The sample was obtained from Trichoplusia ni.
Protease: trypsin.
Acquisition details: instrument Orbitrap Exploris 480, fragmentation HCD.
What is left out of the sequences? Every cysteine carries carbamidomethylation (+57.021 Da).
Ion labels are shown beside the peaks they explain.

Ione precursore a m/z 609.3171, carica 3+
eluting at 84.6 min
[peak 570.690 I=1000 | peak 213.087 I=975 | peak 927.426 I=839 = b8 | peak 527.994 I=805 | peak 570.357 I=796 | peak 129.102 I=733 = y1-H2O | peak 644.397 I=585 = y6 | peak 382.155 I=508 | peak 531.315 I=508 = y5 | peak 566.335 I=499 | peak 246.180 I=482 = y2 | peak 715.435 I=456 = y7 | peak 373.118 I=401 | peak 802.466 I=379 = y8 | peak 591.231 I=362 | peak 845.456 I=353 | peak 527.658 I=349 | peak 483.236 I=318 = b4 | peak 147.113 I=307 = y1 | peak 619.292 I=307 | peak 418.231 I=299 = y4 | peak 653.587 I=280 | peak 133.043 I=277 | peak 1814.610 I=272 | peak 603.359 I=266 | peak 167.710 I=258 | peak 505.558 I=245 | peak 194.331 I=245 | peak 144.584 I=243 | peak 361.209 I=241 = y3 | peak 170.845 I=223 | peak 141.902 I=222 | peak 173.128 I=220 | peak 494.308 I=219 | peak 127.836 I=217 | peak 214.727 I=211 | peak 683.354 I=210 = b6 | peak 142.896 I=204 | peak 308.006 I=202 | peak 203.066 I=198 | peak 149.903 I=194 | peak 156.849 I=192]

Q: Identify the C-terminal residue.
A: K = lysine.

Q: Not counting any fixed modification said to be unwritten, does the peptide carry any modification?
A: No, none to report.

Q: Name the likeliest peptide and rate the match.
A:
#1 LTMHTVEDPSAILGDVK: 0.99

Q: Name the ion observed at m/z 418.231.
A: m/z 418.231, ion y4, the last 4 residues (GDVK), charge 1+.